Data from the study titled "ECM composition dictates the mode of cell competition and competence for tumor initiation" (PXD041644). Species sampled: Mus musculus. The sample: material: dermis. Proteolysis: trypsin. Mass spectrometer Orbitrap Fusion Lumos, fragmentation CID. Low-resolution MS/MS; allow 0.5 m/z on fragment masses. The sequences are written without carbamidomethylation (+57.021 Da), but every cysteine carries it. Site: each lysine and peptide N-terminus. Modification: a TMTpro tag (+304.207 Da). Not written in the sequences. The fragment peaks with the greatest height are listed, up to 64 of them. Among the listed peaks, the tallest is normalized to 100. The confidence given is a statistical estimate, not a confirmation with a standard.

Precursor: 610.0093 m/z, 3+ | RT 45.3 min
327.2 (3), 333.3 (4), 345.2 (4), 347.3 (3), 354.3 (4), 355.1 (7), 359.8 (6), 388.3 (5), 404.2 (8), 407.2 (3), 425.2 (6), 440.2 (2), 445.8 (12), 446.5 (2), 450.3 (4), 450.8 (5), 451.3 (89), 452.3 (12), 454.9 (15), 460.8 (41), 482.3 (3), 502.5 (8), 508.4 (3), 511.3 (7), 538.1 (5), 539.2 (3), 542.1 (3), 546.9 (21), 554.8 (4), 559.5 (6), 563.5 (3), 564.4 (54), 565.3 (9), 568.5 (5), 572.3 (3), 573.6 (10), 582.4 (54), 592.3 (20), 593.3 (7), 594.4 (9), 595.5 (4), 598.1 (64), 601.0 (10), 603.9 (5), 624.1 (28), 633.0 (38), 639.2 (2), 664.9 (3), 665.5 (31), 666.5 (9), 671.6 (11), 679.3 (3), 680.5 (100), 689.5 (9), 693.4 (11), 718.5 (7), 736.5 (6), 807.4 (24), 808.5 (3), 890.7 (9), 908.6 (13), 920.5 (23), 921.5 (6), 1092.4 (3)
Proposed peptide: CEVNIN[+0.9840]GATLK
Estimated probability: 95%
Monoisotopic mass: 1827.0057 Da | Intensity explained: 72% | Bonds covered: 8 of 10 | Taxon: Mus musculus | Measured neutral mass: 1827.006 Da
Interpreted peaks:
b10-H2O^2	680.5
y1	451.3
b8^2	582.4
y2	564.4
b5^2	460.8
b9^2	633.0
y3	665.5
b9-H2O^2	624.1
b4	807.4
b5	920.5
b7^2	546.9
y6^2	454.9
y6	908.6
y6-H2O^2	445.8
y1 iso1	452.3
b3	693.4
b10^2	689.5
b2	594.4
y3 iso1	666.5
y2 iso1	565.3
y7^2	511.3
y4-H2O	718.5
b5 iso1	921.5
y4	736.5
y8^2	568.5
b2 iso1	595.5
b4 iso1	808.5
b7	1092.4